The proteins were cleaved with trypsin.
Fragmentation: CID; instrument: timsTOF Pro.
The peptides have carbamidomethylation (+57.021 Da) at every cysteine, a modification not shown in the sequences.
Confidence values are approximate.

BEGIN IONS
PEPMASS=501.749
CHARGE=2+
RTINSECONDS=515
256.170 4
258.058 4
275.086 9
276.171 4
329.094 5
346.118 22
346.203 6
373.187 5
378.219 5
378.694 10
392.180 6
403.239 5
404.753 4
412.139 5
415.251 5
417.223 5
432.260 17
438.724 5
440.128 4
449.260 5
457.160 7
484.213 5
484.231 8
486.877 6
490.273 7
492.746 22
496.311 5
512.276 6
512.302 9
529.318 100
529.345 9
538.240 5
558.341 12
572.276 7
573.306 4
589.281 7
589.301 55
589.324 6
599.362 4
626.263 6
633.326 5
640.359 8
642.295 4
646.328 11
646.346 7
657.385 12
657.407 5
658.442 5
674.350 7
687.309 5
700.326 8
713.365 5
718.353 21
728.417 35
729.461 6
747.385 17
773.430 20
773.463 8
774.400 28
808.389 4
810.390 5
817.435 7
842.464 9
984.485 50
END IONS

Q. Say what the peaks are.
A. [(432.260, "y(4)"), (529.318, "y(5)"), (657.385, "y(6)"), (728.417, "y(7)"), (842.464, "y(8)"), (275.086, "b(2)"), (640.359, "y(6)-NH3"), (258.058, "b(2)-NH3"), (329.094, "b(3)-NH3"), (457.160, "b(4)-NH3"), (492.746, "precursor-H2O²⁺")]

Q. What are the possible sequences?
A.
#1 CNAQPASVR (90%)

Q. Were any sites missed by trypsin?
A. None.

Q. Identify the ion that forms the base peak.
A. Ion: y(5). m/z: 529.318. Corresponds to the last 5 residues (PASVR), charge 1+.

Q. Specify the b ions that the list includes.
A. b2.

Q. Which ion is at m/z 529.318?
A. Assignment for m/z 529.318: y(5), i.e. the last 5 residues (PASVR), charge 1+.